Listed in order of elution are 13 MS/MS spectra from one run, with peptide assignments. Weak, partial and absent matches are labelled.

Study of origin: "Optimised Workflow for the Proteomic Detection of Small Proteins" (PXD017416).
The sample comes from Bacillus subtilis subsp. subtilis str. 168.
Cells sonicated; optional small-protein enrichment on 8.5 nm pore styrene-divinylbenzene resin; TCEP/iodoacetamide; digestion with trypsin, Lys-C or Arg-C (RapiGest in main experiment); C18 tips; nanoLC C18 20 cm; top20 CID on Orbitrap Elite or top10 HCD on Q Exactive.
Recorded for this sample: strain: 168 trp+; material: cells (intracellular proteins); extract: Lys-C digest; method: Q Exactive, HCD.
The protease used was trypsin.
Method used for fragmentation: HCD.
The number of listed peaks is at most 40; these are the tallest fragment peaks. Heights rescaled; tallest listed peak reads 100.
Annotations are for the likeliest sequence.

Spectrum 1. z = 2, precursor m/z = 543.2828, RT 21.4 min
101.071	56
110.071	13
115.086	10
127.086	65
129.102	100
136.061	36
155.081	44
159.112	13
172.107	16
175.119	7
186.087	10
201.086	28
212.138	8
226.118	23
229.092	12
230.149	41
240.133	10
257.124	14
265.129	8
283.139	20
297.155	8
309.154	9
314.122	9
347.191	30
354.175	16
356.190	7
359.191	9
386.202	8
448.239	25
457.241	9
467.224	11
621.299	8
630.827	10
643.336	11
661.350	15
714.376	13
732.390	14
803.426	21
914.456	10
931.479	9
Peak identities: 127.086 -> a2; 101.071 -> Q immonium; 155.081 -> b2; 230.149 -> TK internal; 347.191 -> y3; 201.086 -> y2-H2O; 448.239 -> y4; 226.118 -> PQ internal; 803.426 -> y8; 283.139 -> b3; 354.175 -> b4; 661.350 -> y6; 732.390 -> y7; 257.124 -> AAN internal; 714.376 -> y7-H2O; 643.336 -> y6-H2O; 914.456 -> y9-NH3; 186.087 -> AN internal; 359.191 -> TKE internal; 457.241 -> y9-H2O^2; 931.479 -> y9; 265.129 -> b3-H2O; 386.202 -> ANVT internal; 297.155 -> PQA internal; 621.299 -> b7-NH3; 212.138 -> TK-H2O internal; 356.190 -> AANV internal
Best hit: GPQAANVTKEA, 99%
Modified residues: none
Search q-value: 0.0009
Protein: Cold shock protein CspB (cspB, P32081)

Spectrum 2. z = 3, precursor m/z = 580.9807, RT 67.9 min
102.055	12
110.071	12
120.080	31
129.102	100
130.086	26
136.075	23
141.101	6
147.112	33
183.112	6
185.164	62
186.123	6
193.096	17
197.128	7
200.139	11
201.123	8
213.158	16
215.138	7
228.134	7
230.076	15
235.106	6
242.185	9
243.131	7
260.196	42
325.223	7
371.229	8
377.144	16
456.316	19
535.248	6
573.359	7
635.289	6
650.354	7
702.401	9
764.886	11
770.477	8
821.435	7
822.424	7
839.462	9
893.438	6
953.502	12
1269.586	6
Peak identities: 129.102 -> y1-H2O; 185.164 -> a2; 260.196 -> y2; 147.112 -> y1; 120.080 -> F immonium; 130.086 -> y1-NH3; 213.158 -> b2; 377.144 -> NDF internal; 230.076 -> ND internal; 953.502 -> y8; 110.071 -> H immonium; 102.055 -> E immonium; 200.139 -> AK internal; 764.886 -> y13^2; 702.401 -> y6; 242.185 -> y2-H2O; 839.462 -> y7; 371.229 -> y3-H2O; 650.354 -> y11^2; 215.138 -> LE-CO internal; 228.134 -> LN internal; 243.131 -> LE internal; 821.435 -> y14^2; 573.359 -> y5
Best hit: VLNDFAKNHEALEIK, 99%
Modified residues: none
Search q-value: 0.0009
Protein: Large ribosomal subunit protein uL10 (rplJ, P42923)

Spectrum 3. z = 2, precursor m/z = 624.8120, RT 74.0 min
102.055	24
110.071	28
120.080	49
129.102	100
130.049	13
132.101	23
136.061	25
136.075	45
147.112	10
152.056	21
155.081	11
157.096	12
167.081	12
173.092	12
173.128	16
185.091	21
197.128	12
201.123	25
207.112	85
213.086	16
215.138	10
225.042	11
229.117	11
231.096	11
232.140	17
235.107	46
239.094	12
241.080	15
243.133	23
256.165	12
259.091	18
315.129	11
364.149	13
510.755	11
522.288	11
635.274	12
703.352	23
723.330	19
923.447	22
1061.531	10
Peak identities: 129.102 -> y1-H2O; 201.123 -> a2; 923.447 -> y8; 723.330 -> y6; 229.117 -> b2; 510.755 -> y9^2; 147.112 -> y1
Best hit: LDPSIDSLM(+15.99)NK, 90%
Modified residues: oxidation on M9
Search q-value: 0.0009
Protein: DNA-directed RNA polymerase subunit omega (rpoZ, O35011)

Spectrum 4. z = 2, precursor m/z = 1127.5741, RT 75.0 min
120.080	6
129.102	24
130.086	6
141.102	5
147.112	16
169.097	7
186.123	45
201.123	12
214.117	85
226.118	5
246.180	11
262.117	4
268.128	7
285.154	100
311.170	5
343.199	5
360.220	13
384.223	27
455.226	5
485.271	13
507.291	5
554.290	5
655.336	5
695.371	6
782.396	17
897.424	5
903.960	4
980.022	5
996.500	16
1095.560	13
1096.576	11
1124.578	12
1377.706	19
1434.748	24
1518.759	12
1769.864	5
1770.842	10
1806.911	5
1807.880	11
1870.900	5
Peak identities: 285.154 -> b3; 214.117 -> b2; 186.123 -> a2; 384.223 -> b4; 1434.748 -> y14; 129.102 -> y1-H2O; 1377.706 -> y13; 782.396 -> y7; 996.500 -> y9; 147.112 -> y1; 485.271 -> b5; 360.220 -> y3; 201.123 -> VT internal; 1124.578 -> y10; 246.180 -> y2; 268.128 -> b3-NH3; 695.371 -> y6; 130.086 -> y1-NH3; 120.080 -> F immonium; 1870.900 -> y18; 897.424 -> y8; 554.290 -> b6-H2O; 1769.864 -> y17; 507.291 -> y4; 343.199 -> y3-NH3; 1806.911 -> y18-CH4SO; 311.170 -> GPGV internal; 655.336 -> b7-H2O; 262.117 -> FN internal
Best hit: NVAVTSTM(+15.99)GPGVKVDSSTFNVK, 99%
Modified residues: oxidation on M8
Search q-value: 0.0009
Protein: Large ribosomal subunit protein uL1 (rplA, Q06797)

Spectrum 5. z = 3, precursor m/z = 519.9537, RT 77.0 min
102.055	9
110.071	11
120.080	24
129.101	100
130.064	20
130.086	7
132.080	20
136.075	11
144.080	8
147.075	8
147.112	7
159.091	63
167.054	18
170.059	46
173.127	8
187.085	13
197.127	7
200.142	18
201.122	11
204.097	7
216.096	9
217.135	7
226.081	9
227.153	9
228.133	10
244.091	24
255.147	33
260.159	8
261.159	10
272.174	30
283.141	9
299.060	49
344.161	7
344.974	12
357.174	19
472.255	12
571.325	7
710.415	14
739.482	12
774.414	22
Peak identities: 159.091 -> W immonium; 272.174 -> a2; 774.414 -> y7; 710.415 -> y7-CH4SO; 102.055 -> E immonium; 204.097 -> y2
Best hit: WLNELKPM(+15.99)VKVNA, 60%; alternatively none of these, 40%

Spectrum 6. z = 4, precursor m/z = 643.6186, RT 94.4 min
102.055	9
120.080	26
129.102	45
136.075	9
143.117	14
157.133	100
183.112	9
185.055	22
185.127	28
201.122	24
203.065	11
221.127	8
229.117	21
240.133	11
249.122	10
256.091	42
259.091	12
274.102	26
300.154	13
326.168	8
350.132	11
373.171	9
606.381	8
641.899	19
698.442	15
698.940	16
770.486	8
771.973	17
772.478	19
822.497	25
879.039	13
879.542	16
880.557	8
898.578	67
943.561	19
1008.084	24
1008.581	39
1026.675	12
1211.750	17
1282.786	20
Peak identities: 157.133 -> a2; 898.578 -> y8; 129.102 -> y1-H2O; 256.091 -> DSA-H2O internal; 1008.581 -> y18^2 13C; 185.127 -> b2; 274.102 -> DSA internal; 120.080 -> F immonium; 822.497 -> y15^2; 201.122 -> VT internal; 1008.084 -> y18^2; 185.055 -> DS-H2O internal; 229.117 -> ID internal; 1282.786 -> y12; 943.561 -> y17^2; 772.478 -> y14^2 13C; 641.899 -> y12^2; 771.973 -> y14^2; 1211.750 -> y11; 879.542 -> y16^2 13C; 698.940 -> y13^2 13C; 698.442 -> y13^2; 879.039 -> y16^2; 300.154 -> b3; 259.091 -> EE internal; 1026.675 -> y9; 203.065 -> DS internal; 249.122 -> TF internal; 102.055 -> E immonium; 183.112 -> VT-H2O internal; 373.171 -> DSAV internal; 606.381 -> y11^2; 221.127 -> TF-CO internal
Best hit: AIDSAVEELTFIAGQKPVVTRAKK, 99%
Modified residues: none
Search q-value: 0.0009
Protein: Large ribosomal subunit protein uL5 (rplE, P12877)

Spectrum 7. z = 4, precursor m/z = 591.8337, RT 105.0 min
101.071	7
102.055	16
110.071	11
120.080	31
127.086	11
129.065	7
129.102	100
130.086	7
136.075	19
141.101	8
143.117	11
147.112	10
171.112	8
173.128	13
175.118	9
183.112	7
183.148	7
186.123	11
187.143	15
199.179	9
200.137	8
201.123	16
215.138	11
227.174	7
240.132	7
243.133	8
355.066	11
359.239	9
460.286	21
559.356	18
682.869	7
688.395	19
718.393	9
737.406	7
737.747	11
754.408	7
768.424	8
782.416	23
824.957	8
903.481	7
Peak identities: 782.416 -> b17^2; 460.286 -> y4; 688.395 -> y6; 559.356 -> y5; 102.055 -> E immonium; 737.747 -> y22^3 13C; 127.086 -> a2; 718.393 -> b15^2; 359.239 -> y3; 175.118 -> y1; 903.481 -> b19^2; 101.071 -> Q immonium; 682.869 -> b14^2; 737.406 -> y22^3
Best hit: GPGSGREAAIRALQAAGLEVTAIR, 90%
Modified residues: none
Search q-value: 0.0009
Protein: Small ribosomal subunit protein uS11 (rpsK, P04969)

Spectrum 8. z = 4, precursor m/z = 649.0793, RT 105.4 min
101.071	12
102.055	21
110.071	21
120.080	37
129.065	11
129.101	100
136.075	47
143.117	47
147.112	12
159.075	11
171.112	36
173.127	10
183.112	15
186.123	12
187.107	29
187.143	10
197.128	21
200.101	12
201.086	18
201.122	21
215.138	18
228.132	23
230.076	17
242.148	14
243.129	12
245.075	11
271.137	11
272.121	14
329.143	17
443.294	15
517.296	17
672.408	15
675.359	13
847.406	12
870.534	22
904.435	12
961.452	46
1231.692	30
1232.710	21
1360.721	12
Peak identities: 129.101 -> y1-H2O; 136.075 -> Y immonium; 143.117 -> a2; 961.452 -> y11; 171.112 -> b2; 228.132 -> IGG internal; 102.055 -> E immonium; 230.076 -> GGD internal; 517.296 -> y5; 242.148 -> b3; 272.121 -> AEA internal; 675.359 -> y7; 904.435 -> y10; 147.112 -> y1; 847.406 -> y9
Best hit: AVAEALAEAKDTYSVIGGGDSAAAVEK, 90%
Modified residues: none
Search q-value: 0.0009
Protein: Phosphoglycerate kinase (pgk, P40924)

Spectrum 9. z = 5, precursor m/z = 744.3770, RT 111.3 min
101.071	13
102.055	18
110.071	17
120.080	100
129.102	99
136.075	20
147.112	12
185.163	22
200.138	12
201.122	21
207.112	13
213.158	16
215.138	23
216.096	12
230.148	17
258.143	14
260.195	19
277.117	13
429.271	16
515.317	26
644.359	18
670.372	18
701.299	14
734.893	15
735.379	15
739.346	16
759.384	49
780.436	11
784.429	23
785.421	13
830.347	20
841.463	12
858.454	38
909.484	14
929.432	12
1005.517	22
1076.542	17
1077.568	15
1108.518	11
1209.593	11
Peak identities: 120.080 -> F immonium; 129.102 -> y1-H2O; 759.384 -> y7; 858.454 -> y8; 515.317 -> y5; 215.138 -> TL internal; 185.163 -> a2; 1005.517 -> y9; 201.122 -> IS internal; 136.075 -> Y immonium; 260.195 -> y2; 102.055 -> E immonium; 644.359 -> y6; 110.071 -> H immonium; 213.158 -> b2; 101.071 -> Q immonium; 147.112 -> y1; 216.096 -> SQ internal
Best hit: VLKSAIANAEHNYEM(+15.99)DANNLVISQAFVDEGPTLK, 90%
Modified residues: oxidation on M15
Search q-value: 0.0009
Protein: Large ribosomal subunit protein uL22 (rplV, P42060)

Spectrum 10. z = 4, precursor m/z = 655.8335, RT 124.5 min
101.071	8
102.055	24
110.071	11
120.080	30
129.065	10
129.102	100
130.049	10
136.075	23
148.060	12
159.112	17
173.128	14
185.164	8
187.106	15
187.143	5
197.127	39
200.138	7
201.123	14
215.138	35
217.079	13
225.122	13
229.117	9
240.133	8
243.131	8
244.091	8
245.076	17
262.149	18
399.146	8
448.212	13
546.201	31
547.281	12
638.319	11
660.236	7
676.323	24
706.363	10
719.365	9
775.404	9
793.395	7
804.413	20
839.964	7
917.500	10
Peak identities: 215.138 -> a2; 102.055 -> a1; 676.323 -> y6; 136.075 -> Y immonium; 804.413 -> y7; 262.149 -> y2; 448.212 -> y4; 225.122 -> b2-H2O; 547.281 -> y5; 917.500 -> y8; 775.404 -> y13^2; 101.071 -> Q immonium; 243.131 -> b2; 793.395 -> y20^3
Best hit: ELDEQAQEKLIQDYLKEVGESR, 90%
Modified residues: none
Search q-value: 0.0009
Protein: ATP synthase subunit b (atpF, P37814)

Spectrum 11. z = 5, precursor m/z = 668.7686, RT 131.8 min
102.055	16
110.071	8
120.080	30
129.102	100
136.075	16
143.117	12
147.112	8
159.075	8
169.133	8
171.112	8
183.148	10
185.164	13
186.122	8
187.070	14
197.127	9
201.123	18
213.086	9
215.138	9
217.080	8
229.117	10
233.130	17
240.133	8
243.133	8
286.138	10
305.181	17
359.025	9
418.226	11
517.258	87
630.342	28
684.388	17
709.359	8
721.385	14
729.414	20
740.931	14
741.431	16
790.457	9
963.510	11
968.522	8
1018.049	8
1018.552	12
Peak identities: 129.102 -> y1-H2O; 517.258 -> y5; 630.342 -> y6; 729.414 -> y7; 201.123 -> y2-NH3; 684.388 -> b12^2; 305.181 -> y3; 233.130 -> a2; 102.055 -> E immonium; 741.431 -> b13^2 13C; 740.931 -> b13^2; 1018.552 -> b18-H2O^2; 286.138 -> LGD internal; 197.127 -> b2-CH4SO; 790.457 -> b14^2; 968.522 -> y10-H2O; 147.112 -> y1
Best hit: M(+15.99)LKPLGDRVVIELVESEEKTASGIVLPDSAK, 90%
Modified residues: oxidation on M1
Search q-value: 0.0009
Protein: Co-chaperonin GroES (groES, P28599)

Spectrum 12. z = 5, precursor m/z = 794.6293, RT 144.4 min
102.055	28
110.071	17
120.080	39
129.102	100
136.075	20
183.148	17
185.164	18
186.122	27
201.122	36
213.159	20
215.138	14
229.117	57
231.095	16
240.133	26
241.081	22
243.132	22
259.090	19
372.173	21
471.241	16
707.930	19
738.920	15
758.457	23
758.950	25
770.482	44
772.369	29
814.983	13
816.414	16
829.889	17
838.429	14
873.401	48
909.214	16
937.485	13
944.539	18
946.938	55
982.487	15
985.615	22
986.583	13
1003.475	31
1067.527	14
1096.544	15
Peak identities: 129.102 -> y1-H2O; 770.482 -> y7; 120.080 -> F immonium; 201.122 -> y2-NH3; 102.055 -> E immonium; 758.457 -> y14^2; 372.173 -> EEL internal; 213.159 -> b2; 707.930 -> y13^2; 185.164 -> a2; 471.241 -> VEEL internal; 814.983 -> y15^2
Best hit: IVINM(+15.99)GVGDAVQNAKAIDSAVEELTFIAGQKPVVTRAK, 60%; alternatively none of these, 40%

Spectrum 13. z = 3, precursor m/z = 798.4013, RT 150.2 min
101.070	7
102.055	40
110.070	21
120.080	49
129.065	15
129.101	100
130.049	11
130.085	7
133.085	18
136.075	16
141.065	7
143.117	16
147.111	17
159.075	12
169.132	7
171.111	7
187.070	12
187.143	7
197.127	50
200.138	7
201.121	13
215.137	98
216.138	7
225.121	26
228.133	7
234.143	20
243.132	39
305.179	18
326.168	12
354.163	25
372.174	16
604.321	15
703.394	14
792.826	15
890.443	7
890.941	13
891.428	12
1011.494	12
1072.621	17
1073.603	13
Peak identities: 129.101 -> y1-H2O; 215.137 -> a2; 120.080 -> F immonium; 102.055 -> a1; 243.132 -> b2; 225.121 -> b2-H2O; 354.163 -> b3-H2O; 234.143 -> y2; 305.179 -> y3; 1072.621 -> y11; 147.111 -> y1; 143.117 -> VA-CO internal; 372.174 -> b3; 129.065 -> GA internal; 604.321 -> y6; 703.394 -> y7; 890.941 -> y17^2 13C; 159.075 -> AS internal; 187.070 -> DA internal; 1011.494 -> y19^2; 200.138 -> AK internal; 130.085 -> y1-NH3; 171.111 -> VA internal; 890.443 -> y17^2; 101.070 -> GA-CO internal; 141.065 -> AS-H2O internal
Best hit: EIELEDAFENMGAKLVAEVASK, 90%
Modified residues: none
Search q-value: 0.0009
Protein: Chaperonin GroEL (groEL, P28598)